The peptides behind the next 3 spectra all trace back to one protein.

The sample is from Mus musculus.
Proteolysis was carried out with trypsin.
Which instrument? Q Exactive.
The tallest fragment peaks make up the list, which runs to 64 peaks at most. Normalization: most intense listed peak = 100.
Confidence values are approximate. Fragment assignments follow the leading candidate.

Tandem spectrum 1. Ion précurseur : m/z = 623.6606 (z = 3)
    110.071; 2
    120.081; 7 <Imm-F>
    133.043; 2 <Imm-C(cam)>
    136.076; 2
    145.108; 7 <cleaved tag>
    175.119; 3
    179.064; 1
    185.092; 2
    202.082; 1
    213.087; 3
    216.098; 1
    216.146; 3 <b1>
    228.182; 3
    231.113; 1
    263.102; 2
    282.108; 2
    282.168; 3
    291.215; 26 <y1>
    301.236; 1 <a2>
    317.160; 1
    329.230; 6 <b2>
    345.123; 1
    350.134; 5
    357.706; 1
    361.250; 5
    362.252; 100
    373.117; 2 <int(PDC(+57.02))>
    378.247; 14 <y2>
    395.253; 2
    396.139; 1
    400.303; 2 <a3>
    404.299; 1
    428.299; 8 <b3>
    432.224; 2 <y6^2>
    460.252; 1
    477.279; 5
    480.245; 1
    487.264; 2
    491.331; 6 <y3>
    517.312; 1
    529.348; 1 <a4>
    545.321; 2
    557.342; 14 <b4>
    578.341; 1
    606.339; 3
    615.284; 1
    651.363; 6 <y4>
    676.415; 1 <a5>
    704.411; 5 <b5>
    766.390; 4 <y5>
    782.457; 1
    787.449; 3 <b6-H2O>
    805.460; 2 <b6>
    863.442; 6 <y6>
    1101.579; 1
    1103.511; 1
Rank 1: (+144.10)-ALVEFTNSPDC(+57.02)LSK(+144.10) 99%

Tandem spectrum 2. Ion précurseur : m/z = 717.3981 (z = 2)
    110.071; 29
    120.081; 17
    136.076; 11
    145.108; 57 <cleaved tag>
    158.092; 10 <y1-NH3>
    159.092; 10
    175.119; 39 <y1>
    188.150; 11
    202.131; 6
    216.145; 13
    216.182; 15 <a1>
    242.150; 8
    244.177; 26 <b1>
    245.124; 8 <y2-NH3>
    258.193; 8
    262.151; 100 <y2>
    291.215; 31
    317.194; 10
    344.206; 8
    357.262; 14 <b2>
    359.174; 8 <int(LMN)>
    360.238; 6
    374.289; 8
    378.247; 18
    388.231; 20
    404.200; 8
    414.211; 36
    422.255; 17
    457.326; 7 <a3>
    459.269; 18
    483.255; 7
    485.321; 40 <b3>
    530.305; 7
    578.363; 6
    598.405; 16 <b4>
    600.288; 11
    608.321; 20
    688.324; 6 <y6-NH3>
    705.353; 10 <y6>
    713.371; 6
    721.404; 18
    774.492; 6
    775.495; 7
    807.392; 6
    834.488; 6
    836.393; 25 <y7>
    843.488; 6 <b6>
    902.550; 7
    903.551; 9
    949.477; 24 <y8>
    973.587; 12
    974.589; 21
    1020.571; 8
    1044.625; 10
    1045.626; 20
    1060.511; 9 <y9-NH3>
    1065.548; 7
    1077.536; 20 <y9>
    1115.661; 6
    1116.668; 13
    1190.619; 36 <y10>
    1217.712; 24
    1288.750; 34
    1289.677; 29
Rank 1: (+144.10)-VLQLMNLTDSR 99%

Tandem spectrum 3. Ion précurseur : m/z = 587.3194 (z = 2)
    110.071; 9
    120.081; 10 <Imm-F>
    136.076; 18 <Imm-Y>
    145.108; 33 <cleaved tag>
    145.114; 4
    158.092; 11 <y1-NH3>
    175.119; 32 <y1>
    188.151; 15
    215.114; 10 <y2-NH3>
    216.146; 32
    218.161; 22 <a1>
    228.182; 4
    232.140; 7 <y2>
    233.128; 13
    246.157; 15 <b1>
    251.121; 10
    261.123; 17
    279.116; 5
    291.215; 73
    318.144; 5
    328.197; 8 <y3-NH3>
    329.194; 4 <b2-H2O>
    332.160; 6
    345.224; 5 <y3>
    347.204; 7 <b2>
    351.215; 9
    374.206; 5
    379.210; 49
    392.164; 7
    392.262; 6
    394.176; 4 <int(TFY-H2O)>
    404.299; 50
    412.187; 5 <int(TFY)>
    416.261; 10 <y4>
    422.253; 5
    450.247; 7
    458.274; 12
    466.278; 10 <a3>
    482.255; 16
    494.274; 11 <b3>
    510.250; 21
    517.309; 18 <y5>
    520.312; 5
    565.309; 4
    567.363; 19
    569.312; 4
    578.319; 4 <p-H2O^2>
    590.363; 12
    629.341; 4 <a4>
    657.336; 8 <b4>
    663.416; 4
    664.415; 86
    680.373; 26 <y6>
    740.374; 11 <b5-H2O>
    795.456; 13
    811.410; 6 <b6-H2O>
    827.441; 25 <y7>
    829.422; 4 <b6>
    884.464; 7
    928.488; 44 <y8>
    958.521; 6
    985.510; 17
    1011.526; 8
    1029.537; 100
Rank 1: (+144.10)-TTFYTALGR 99%

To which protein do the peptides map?
Exportin-7 (Xpo7, Q9EPK7).

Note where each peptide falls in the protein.
ALVEFTNSPDCLSK (33-46), VLQLMNLTDSR (527-537), TTFYTALGR (666-674).

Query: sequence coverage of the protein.
3% coverage, from 34 of 1087 residues.